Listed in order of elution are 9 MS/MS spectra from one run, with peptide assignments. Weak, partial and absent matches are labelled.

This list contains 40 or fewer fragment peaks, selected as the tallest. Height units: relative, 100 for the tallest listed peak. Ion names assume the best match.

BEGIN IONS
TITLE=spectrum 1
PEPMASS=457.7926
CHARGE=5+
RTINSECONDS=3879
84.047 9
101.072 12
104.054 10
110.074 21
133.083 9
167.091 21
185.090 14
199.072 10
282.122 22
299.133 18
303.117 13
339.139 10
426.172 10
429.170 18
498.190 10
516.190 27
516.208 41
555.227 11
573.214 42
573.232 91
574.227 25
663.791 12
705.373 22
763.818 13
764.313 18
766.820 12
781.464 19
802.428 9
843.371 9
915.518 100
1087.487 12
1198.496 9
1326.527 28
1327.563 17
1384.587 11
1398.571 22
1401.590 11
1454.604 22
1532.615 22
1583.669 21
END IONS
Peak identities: none
Assignment: no reliable match

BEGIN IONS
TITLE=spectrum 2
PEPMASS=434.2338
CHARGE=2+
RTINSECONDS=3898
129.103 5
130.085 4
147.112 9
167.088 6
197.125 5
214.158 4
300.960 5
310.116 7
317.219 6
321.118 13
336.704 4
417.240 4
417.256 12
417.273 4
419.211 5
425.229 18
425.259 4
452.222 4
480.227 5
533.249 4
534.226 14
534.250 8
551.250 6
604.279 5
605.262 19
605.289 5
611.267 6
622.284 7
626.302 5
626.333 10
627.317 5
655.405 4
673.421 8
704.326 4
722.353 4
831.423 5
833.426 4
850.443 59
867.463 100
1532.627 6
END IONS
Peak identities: 147.112 -> y1 | 317.219 -> y3 | 626.333 -> y5 | 551.250 -> b4 | 622.284 -> b5 | 129.103 -> y1-H2O | 130.085 -> y1-NH3 | 419.211 -> b3-NH3 | 533.249 -> b4-H2O | 534.226 -> b4-NH3 | 604.279 -> b5-H2O | 605.262 -> b5-NH3 | 704.326 -> b6-NH3 | 214.158 -> a2 | 425.229 -> prec-H2O 2+ | 867.463 -> prec
Assignment: QLH(+57.02)DAVK (prob. 0.70)

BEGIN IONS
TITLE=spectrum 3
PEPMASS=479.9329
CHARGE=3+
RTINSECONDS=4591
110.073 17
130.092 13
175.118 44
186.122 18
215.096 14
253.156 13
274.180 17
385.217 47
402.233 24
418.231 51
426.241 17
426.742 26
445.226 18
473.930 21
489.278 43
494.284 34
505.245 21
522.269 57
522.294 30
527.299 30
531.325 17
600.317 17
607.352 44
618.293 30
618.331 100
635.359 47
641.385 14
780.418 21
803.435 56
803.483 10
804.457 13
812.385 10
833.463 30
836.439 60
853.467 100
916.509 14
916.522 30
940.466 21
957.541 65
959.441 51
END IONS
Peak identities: 175.118 -> y1 | 489.278 -> y4 | 618.331 -> y5 | 803.435 -> y6 | 916.522 -> y7 | 527.299 -> y8 2+ | 385.217 -> b3 | 522.269 -> b4 | 635.359 -> b5 | 600.317 -> y5-H2O | 505.245 -> b4-NH3 | 402.233 -> b6-NH3 2+ | 494.284 -> a4 | 473.930 -> prec-H2O 3+ | 110.073 -> imm H
Assignment: LRDHLK(+57.02)ENTVR (prob. 0.60); LRDHLKE(+57.02)NTVR (prob. 0.15)
Localization is not certain.

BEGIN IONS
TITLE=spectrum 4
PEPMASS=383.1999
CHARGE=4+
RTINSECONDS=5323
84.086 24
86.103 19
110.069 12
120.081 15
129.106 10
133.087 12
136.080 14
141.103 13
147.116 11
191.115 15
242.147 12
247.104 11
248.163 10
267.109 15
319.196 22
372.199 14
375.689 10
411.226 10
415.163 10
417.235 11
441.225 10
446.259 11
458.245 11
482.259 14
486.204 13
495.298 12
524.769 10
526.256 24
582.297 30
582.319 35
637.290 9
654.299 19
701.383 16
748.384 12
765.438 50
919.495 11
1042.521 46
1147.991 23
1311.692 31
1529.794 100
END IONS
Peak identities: 248.163 -> y2 | 319.196 -> y3 | 482.259 -> y4 | 1311.692 -> y10 | 919.495 -> b7 | 524.769 -> b8 2+ | 191.115 -> a2 | 1529.794 -> prec | 110.069 -> imm H | 120.081 -> imm F
Assignment: AFHKQLH(+57.02)EYATK (prob. 0.15); AFH(+57.02)KQLHEYATK (prob. 0.10); (+57.02)-AFHKQLHEYATK (prob. 0.05)
Localization is not certain.

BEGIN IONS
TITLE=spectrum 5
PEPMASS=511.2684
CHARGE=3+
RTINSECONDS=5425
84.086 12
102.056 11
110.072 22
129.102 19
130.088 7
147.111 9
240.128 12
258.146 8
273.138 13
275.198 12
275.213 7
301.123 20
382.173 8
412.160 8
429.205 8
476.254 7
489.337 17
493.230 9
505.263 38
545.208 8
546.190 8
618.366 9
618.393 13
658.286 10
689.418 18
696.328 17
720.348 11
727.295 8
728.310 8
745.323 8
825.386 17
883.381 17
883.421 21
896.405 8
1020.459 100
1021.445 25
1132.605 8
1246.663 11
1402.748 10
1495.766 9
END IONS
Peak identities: 147.111 -> y1 | 275.213 -> y2 | 489.337 -> y4 | 618.393 -> y5 | 689.418 -> y6 | 1132.605 -> y9 | 1246.663 -> y10 | 1402.748 -> y12 | 129.102 -> y1-H2O | 130.088 -> y1-NH3 | 382.173 -> b4-H2O | 696.328 -> b6-H2O | 825.386 -> b7-H2O | 896.405 -> b8-H2O | 102.056 -> a1 | 258.146 -> a3 | 505.263 -> prec-H2O 3+ | 429.205 -> internal NK(+57.02)E
Assignment: EGVNK(+57.02)EEAETIKK (prob. 0.35); EGVNKE(+57.02)EAETIKK (prob. 0.30); EGVNKEE(+57.02)AETIKK (prob. 0.05)
Localization is not certain.

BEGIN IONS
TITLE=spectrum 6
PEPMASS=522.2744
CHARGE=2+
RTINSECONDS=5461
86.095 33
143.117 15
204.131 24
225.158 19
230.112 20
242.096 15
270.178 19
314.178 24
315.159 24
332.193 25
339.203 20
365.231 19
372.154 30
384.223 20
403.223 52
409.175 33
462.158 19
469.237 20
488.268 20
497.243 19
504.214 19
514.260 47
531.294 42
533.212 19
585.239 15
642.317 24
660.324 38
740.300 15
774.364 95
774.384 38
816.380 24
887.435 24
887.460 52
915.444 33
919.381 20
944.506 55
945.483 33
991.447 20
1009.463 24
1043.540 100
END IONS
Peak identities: none
Assignment: no peptide assigned

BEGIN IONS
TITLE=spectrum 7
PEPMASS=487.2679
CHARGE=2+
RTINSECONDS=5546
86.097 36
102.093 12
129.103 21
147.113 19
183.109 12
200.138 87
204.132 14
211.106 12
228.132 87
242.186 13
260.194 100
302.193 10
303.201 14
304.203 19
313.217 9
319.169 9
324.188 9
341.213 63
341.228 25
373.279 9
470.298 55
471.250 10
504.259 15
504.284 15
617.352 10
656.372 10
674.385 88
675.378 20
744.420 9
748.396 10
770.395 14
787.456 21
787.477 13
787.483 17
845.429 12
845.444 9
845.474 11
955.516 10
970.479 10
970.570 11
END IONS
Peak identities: 147.113 -> y1 | 204.132 -> y2 | 504.284 -> y4 | 617.352 -> y5 | 674.385 -> y6 | 787.477 -> y7 | 770.395 -> b7 | 129.103 -> y1-H2O | 656.372 -> y6-H2O | 86.097 -> imm L/I
Assignment: ADIGIK(+57.02)DGK (prob. 0.45); ADIGIKD(+57.02)GK (prob. 0.30)
Localization is not certain.

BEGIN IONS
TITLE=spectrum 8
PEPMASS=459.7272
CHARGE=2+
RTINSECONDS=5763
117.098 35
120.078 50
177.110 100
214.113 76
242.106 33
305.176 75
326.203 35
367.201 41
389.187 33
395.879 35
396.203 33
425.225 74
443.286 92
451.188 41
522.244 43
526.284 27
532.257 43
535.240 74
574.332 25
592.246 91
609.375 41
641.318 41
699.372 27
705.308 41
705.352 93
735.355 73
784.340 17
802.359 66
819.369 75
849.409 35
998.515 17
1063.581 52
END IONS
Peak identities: 305.176 -> y2 | 592.246 -> y5 | 819.369 -> y7 | 214.113 -> b2
Assignment: VNLGDDTK(+57.02) (prob. 0.25); VNLGD(+57.02)DTK (prob. 0.15); VNLGDD(+57.02)TK (prob. 0.15); (+57.02)-VNLGDDTK (prob. 0.05)
Localization is not certain.

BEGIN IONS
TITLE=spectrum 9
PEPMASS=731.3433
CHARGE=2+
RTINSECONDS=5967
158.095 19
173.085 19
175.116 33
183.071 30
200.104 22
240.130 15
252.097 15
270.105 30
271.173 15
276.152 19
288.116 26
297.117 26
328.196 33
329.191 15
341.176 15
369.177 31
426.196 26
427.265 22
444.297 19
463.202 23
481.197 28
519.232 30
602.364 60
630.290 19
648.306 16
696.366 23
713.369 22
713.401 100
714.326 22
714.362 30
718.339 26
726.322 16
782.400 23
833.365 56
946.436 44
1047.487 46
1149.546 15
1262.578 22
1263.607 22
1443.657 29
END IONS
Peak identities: 276.152 -> y2 | 519.232 -> y4 | 718.339 -> y6 | 833.365 -> y7 | 946.436 -> y8 | 1047.487 -> y9 | 1262.578 -> y11 | 200.104 -> b2 | 297.117 -> b3-NH3 | 726.322 -> b7-H2O
Assignment: QANTTLN(+0.98)AQNEEK (prob. 0.95)
Formula: C58H96N18O26
Mass error: -1.6 ppm

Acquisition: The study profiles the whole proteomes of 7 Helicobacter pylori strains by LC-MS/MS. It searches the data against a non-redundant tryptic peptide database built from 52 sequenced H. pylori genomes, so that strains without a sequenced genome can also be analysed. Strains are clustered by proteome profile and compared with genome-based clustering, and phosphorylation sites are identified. The sample: organism: Helicobacter pylori. Cleaved with trypsin.